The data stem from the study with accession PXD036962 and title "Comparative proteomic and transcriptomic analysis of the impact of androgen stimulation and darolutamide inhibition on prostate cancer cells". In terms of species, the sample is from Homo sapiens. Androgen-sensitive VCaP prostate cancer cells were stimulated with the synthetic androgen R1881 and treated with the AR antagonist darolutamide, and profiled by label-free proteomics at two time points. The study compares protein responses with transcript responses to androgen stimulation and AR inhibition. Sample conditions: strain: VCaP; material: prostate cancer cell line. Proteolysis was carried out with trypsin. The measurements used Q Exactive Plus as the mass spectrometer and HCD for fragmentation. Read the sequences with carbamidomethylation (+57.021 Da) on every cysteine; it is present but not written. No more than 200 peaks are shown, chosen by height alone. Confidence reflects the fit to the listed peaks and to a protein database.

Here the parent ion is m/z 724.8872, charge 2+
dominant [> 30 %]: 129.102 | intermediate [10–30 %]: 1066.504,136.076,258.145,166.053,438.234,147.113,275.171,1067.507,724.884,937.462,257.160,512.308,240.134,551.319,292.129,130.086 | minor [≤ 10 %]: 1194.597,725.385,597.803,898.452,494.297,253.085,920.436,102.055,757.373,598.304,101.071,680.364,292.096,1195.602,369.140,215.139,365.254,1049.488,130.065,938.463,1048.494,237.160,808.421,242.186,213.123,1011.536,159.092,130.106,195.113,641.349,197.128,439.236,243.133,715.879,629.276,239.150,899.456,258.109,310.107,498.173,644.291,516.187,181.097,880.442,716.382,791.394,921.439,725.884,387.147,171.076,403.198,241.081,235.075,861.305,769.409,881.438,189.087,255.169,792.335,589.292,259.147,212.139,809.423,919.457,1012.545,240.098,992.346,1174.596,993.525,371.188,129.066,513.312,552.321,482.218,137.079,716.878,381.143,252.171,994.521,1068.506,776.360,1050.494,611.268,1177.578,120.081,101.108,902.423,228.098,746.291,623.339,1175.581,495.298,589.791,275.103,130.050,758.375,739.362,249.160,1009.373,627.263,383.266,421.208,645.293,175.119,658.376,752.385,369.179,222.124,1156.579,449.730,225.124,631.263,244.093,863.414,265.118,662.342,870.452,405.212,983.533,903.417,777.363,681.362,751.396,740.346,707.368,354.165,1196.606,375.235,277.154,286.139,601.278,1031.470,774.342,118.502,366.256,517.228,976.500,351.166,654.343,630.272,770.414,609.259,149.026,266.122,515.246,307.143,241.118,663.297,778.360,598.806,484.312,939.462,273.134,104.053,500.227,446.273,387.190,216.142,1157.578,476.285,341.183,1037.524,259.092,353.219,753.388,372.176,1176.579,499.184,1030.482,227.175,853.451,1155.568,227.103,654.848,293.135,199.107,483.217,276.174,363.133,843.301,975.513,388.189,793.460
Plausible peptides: {"[Formyl]-ILKEEQELYQK": "85%", "none of these": "15%"}
Calculated mass: 1447.7559 Da
Mass error: +2.7 ppm
Cleavages seen: 10 of 10
Source protein: Unconventional myosin-VI (MYO6, Q9UM54)
Position in protein: 488-498
Residues whose order the peaks leave open: none
Annotated peaks: 147.113 = y1 | 275.171 = y2 | 438.234 = y3 | 551.319 = y4 | 680.364 = y5 | 808.421 = y6 | 937.462 = y7 | 1066.504 = y8 | 1194.597 = y9 | 597.803 = y9(2+) | 654.343 = y10(2+) | 255.169 = b2 | 383.266 = b3 | 512.308 = b4 | 641.349 = b5 | 769.409 = b6 | 898.452 = b7 | 449.730 = b7(2+) | 1011.536 = b8 | 1174.596 = b9 | 129.102 = y1-H2O | 130.086 = y1-NH3 | 257.160 = y2-H2O | 258.145 = y2-NH3 | 421.208 = y3-NH3 | 791.394 = y6-NH3 | 919.457 = y7-H2O | 920.436 = y7-NH3 | 1048.494 = y8-H2O | 1177.578 = y9-NH3 | 589.292 = y9-NH3(2+) | 237.160 = b2-H2O | 365.254 = b3-H2O | 494.297 = b4-H2O | 623.339 = b5-H2O | 751.396 = b6-H2O | 752.385 = b6-NH3 | 880.442 = b7-H2O | 993.525 = b8-H2O | 1156.579 = b9-H2O | 227.175 = a2 | 484.312 = a4 | 870.452 = a7 | 715.879 = precursor-H2O(2+) | 724.884 = precursor(2+) | 215.139 = int EL-CO | 225.124 = int EL-H2O | 240.098 = int EQ-H2O | 241.081 = int EE-H2O | 242.186 = int LK | 243.133 = int EL | 249.160 = int LY-CO | 258.109 = int EQ | 259.092 = int EE | 277.154 = int LY | 292.129 = int YQ | 369.179 = int KEE-H2O | 387.190 = int KEE | 405.212 = int LYQ | 515.246 = int KEEQ | 101.071 = imm. Q | 101.108 = imm. K | 102.055 = imm. E | 136.076 = imm. Y | 137.079 = imm. Y M+1 | 216.142 = int EL-CO M+1 | 259.147 = y2-NH3 M+1 | 276.174 = y2 M+1 | 293.135 = int YQ M+1 | 366.256 = b3-H2O M+1 | 439.236 = y3 M+1 | 495.298 = b4-H2O M+1 | 513.312 = b4 M+1 | 552.321 = y4 M+1 | 589.791 = y9-NH3(2+) M+1 | 598.304 = y9(2+) M+1 | 598.806 = y9(2+) M+2 | 654.848 = y10(2+) M+1 | 681.362 = y5 M+1 | 716.382 = precursor-H2O(2+) M+1 | 716.878 = precursor-H2O(2+) M+2 | 725.385 = precursor(2+) M+1 | 725.884 = precursor(2+) M+2 | 753.388 = b6-NH3 M+1 | 770.414 = b6 M+1 | 809.423 = y6 M+1 | 881.438 = b7-H2O M+1 | 899.456 = b7 M+1 | 921.439 = y7-NH3 M+1 | 938.463 = y7 M+1 | 939.462 = y7 M+2 | 994.521 = b8-H2O M+1 | 1012.545 = b8 M+1 | 1049.488 = y8-H2O M+1 | 1050.494 = y8-H2O M+2 | 1067.507 = y8 M+1 | 1068.506 = y8 M+2 | 1157.578 = b9-H2O M+1 | 1195.602 = y9 M+1 | 1196.606 = y9 M+2